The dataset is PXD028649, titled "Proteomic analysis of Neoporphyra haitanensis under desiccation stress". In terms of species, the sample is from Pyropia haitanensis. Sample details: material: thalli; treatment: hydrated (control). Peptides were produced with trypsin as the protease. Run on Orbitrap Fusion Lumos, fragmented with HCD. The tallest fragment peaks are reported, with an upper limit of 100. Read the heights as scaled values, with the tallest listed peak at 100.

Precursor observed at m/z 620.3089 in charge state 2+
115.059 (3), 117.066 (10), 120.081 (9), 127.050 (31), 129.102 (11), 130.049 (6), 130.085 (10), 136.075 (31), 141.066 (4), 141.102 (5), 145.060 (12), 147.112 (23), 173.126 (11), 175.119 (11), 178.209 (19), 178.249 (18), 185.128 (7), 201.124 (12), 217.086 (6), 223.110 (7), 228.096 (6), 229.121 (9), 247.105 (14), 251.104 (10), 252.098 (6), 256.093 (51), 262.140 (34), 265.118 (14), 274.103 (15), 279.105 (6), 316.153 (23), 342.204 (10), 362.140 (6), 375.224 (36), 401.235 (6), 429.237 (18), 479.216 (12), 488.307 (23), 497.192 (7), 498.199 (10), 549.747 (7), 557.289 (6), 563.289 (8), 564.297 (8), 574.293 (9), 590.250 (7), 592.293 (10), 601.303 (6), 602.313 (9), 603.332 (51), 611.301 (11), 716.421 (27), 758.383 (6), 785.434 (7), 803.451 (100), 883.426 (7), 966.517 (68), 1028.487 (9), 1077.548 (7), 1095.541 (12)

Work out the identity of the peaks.
  147.112 y(1)
  262.140 y(2)
  375.224 y(3)
  488.307 y(4)
  603.332 y(5)
  716.421 y(6)
  803.451 y(7)
  966.517 y(8)
  1095.541 y(9)
  145.060 b(2)
  274.103 b(3)
  129.102 y(1)-H2O
  130.085 y(1)-NH3
  785.434 y(7)-H2O
  1077.548 y(9)-H2O
  127.050 b(2)-H2O
  256.093 b(3)-H2O
  117.066 a(2)
  611.301 prec-H2O++
  173.126 int. SI-CO
  201.124 int. SI
  223.110 int. YS-CO
  251.104 int. YS
  316.153 int. SID
  342.204 int. IDI
  429.237 int. SIDI
  479.216 int. YSID
  136.075 imm(Y)

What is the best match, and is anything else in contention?
GSEYSIDIIDK
Match probability: 0.99
Runners-up: nothing close

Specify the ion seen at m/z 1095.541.
m/z 1095.541 is y(9): the last 9 residues (EYSIDIIDK), charge 1+.

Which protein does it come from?
Nitrogen regulatory protein P-II (glnB, Q1XDN3, Pyropia yezoensis), residues 48 to 58; the same sequence is also encoded elsewhere (other genes: 1).

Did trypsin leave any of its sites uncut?
Count: 0.